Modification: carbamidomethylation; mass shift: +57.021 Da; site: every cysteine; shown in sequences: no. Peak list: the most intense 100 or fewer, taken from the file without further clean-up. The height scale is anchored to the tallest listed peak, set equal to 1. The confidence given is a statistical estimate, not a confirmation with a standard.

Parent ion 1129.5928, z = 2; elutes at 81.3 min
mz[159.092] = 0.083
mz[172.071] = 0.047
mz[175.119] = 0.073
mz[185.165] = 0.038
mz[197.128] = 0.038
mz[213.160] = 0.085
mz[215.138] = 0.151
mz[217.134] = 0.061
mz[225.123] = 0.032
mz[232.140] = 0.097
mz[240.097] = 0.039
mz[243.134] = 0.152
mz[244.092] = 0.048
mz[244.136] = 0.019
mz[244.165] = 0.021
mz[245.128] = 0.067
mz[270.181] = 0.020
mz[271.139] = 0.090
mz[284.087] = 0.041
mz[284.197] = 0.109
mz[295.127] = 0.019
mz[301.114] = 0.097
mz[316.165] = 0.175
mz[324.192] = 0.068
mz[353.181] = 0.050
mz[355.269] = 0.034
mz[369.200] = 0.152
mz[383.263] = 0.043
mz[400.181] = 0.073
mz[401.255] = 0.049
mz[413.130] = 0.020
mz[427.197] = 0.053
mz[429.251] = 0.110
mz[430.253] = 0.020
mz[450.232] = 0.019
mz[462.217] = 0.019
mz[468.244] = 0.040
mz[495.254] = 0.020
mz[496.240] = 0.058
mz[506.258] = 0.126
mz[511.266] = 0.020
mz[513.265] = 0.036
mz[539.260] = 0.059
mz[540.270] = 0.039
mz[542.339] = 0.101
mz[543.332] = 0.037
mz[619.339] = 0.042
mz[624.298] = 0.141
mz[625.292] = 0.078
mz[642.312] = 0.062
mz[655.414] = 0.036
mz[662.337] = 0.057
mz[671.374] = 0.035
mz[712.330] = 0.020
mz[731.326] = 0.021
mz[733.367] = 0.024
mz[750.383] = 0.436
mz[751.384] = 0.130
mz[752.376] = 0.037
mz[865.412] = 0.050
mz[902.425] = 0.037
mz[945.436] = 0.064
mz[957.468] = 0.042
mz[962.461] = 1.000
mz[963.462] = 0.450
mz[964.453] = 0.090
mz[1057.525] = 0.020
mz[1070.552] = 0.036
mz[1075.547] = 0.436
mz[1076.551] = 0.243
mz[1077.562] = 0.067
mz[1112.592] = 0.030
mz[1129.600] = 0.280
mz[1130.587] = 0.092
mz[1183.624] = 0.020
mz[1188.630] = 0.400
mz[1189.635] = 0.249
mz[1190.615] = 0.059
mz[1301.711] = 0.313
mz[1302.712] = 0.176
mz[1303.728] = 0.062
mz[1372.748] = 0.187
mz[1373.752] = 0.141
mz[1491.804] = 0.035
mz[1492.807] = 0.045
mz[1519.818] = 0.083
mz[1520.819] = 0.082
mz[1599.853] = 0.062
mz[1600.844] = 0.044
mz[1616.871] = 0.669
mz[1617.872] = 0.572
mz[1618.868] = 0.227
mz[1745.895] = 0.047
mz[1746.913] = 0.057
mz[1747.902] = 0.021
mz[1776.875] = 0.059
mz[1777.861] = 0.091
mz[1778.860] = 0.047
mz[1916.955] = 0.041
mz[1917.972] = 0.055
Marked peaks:
m/z 172.071: internal GN
m/z 175.119: y1
m/z 185.165: internal IV-CO
m/z 213.160: internal IV
m/z 215.138: a2
m/z 217.134: internal PF-CO
m/z 225.123: b2-H2O
m/z 232.140: y2
m/z 243.134: b2
m/z 244.092: internal NE
m/z 244.136: b2+i
m/z 245.128: internal PF
m/z 270.181: internal IVG
m/z 271.139: internal VGN
m/z 301.114: internal GNE
m/z 316.165: internal PFA
m/z 324.192: b3-H2O
m/z 369.200: y3
m/z 400.181: internal VGNE
m/z 429.251: internal PFAL
m/z 430.253: internal PFAL+i
m/z 495.254: b5-H2O
m/z 496.240: b5-NH3
m/z 506.258: y4
m/z 513.265: b5
m/z 619.339: y5
m/z 624.298: b6-H2O
m/z 642.312: b6
m/z 655.414: internal PFALLL
m/z 731.326: internal PDMLHH
m/z 750.383: y6
m/z 751.384: y6+i
m/z 865.412: y7
m/z 945.436: y8-NH3
m/z 957.468: b9
m/z 962.461: y8
m/z 963.462: y8+i
m/z 1057.525: y9-H2O
m/z 1070.552: b10
m/z 1075.547: y9
m/z 1076.551: y9+i
m/z 1077.562: y9+2i
m/z 1183.624: b11
m/z 1188.630: y10
m/z 1189.635: y10+i
m/z 1301.711: y11
m/z 1302.712: y11+i
m/z 1372.748: y12
m/z 1373.752: y12+i
m/z 1519.818: y13
m/z 1520.819: y13+i
m/z 1599.853: y14-NH3
m/z 1600.844: y14-NH3+i
m/z 1616.871: y14
m/z 1617.872: y14+i
m/z 1618.868: y14+2i
m/z 1745.895: y15
m/z 1916.955: y17
m/z 1917.972: y17+i
Proposed sequence: EIVGNEPFALLLPDMLHHGR - 0.50; alternatively EIVGNEPFALLLPDMIHHGR - 0.50
The I/L forms fit the peaks equally well.
Observed mass: 2257.171 Da

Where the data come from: The material is from Hyphomicrobium sp. MC8b. The digest was prepared with trypsin. MS instrument: Q Exactive HF.